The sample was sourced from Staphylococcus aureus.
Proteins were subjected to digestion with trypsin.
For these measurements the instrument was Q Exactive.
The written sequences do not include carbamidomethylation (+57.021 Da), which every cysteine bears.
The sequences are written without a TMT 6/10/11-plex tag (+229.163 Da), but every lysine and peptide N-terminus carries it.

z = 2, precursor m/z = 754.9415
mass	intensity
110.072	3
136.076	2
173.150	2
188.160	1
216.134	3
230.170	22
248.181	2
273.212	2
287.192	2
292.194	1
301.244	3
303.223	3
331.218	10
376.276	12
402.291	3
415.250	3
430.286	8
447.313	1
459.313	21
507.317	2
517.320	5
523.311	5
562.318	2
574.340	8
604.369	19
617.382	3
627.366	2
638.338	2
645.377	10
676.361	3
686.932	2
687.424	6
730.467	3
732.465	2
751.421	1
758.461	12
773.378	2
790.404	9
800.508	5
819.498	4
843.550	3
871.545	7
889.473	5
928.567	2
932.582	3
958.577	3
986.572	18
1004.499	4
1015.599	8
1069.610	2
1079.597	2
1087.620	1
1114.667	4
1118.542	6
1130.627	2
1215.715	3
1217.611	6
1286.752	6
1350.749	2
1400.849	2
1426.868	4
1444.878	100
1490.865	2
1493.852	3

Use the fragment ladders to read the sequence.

The uncharged mass of the precursor at m/z 754.9415 (2+) is 1507.868 Da.

Starting from water plus a proton (19.018), the y series reads from the C-terminus:
y1 376.276: +357.258 = K(+229.16)
y2 523.311: +147.035 = M(+15.99)
y3 638.338: +115.027 = D
y4 751.421: +113.083 = L/I
y? 1079.597: +328.176 = a gap, left open
From the last y ion up to MH+: 429.28 = tentatively L/I + S, or T + V, after taking off the terminal +229.16, order unknown

b-ion series, N-terminus onward, starting at 1.007 (a proton):
b1 331.218: +330.211 = T with the terminal +229.16
b2 430.286: +99.068 = V
b3 517.320: +87.034 = S
b4 645.377: +128.057 = Q
b5 758.461: +113.084 = L/I
b6 871.545: +113.084 = L/I
b7 986.572: +115.027 = D
Delta mass, final b ion to full peptide (MH+ minus water): 504.29 = tentatively K(+229.16) + M(+15.99), order unknown

Spectrum assigned to TVSQLIDM(+15.99)K (calc. 1507.869 Da). These steps cannot tell L from I.

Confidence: confident
Ions assigned: 230.170 (intact tag), 303.223 (a1), 331.218 (b1), 376.276 (y1), 402.291 (a2), 430.286 (b2), 459.313 (y2-CH4SO), 517.320 (b3), 523.311 (y2), 574.340 (y3-CH4SO), 617.382 (a4), 627.366 (b4-H2O), 638.338 (y3), 645.377 (b4), 687.424 (y4-CH4SO), 730.467 (a5), 751.421 (y4), 758.461 (b5), 800.508 (y5-CH4SO), 843.550 (a6), 871.545 (b6), 928.567 (y6-CH4SO), 958.577 (a7), 986.572 (b7), 1015.599 (y7-CH4SO), 1069.610 (b8-CH4SO), 1079.597 (y7), 1114.667 (y8-CH4SO)